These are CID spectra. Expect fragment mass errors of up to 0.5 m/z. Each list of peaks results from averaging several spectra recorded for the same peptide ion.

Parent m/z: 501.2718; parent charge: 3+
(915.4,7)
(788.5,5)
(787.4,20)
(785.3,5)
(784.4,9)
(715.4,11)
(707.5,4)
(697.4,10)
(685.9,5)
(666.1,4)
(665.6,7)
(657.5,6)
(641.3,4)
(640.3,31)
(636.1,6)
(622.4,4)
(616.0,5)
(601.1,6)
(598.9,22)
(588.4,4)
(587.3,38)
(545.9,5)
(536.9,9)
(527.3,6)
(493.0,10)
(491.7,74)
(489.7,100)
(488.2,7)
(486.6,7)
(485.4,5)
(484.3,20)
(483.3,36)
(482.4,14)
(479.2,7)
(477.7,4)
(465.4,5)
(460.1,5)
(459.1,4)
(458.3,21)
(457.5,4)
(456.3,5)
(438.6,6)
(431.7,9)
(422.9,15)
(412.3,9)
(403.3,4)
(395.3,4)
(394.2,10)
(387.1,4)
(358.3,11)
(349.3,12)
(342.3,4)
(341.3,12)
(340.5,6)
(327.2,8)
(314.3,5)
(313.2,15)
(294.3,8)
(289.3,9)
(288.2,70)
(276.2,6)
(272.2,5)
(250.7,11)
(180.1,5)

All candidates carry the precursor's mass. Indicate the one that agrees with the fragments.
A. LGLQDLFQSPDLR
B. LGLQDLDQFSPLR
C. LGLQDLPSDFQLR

LGLQDLFQSPDLR (A).

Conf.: very high
Explained peaks: 288.2 -> y(2)+, 587.3 -> y(5)+, 640.3 -> b(6)+, 598.9 -> b(11)-H2O++, 458.3 -> b(8)++, 787.4 -> b(7)+, 422.9 -> y(7)-H2O++, 349.3 -> y(6)-H2O++, 715.4 -> y(6)+, 250.7 -> y(4)++, 358.3 -> y(6)++, 394.2 -> b(4)-H2O+ or b(7)++, 493.0 -> b(9)-H2O++, 697.4 -> y(6)-H2O+, 431.7 -> y(7)++, 412.3 -> b(4)+, 536.9 -> y(9)-H2O++, 294.3 -> y(5)++, 915.4 -> b(8)+, 488.2 -> y(8)++, 527.3 -> b(5)+, 545.9 -> y(9)++, 788.5 -> b(7)+ isotope, 588.4 -> y(5)+ isotope, 641.3 -> b(6)+ isotope, 403.3 -> y(3)+